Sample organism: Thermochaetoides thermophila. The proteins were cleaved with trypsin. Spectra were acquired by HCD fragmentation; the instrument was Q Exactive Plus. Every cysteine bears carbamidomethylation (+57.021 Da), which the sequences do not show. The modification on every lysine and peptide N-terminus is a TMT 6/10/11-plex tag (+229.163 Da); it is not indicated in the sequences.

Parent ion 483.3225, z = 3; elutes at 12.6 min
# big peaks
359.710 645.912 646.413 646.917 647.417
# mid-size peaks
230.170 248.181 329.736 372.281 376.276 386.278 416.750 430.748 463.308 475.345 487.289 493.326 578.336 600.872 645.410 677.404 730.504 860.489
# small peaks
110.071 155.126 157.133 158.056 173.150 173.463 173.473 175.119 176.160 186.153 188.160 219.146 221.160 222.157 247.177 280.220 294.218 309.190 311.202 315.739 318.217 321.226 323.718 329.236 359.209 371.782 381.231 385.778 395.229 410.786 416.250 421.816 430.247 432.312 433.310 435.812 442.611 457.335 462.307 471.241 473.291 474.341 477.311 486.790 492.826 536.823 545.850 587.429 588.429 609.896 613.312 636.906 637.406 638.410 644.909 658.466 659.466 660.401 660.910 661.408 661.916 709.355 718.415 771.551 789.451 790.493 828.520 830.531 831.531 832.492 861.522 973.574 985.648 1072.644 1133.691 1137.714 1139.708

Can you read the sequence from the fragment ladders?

Precursor: m/z 483.3225; charge: 3+; neutral mass: 1446.946 Da.

y ladder, read from the C-terminal end, beginning with water plus a proton (19.018):
y1 376.276: +357.258 = K(+229.16)
y2 463.308: +87.032 = S
y3 578.336: +115.028 = D
y4 677.404: +99.068 = V
y5 790.493: +113.089 = L/I
y6 861.522: +71.029 = A
The whole peptide (MH+) lies 586.43 above the last y ion, matching K(+229.16) with the terminal +229.16

b ladder, starting at 1.007 for a proton, read from the N-terminus:
b1 587.429: +586.422 = K(+229.16) with the terminal +229.16
b2 658.466: +71.037 = A
b3 771.551: +113.085 = L/I
b5 985.648: +214.097 = a gap that could be D + V
From the last b ion to the whole peptide (MH+ - H2O): 444.29 = a gap that could be K(+229.16) + S

Calculated mass 1446.938 Da; matched peptide KAIVDSK. The mass differences alone cannot distinguish L from I.

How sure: 0.90
Fragment ions: 376.276: y1; 230.170: cleaved tag; 493.326: b5^2; 463.308: y2; 386.278: b3^2; 677.404: y4; 329.736: b2^2; 578.336: y3; 435.812: b4^2; 294.218: b1^2; 861.522: y6; 790.493: y5; 985.648: b5; 587.429: b1; 658.466: b2; 771.551: b3; 321.226: b2-17^2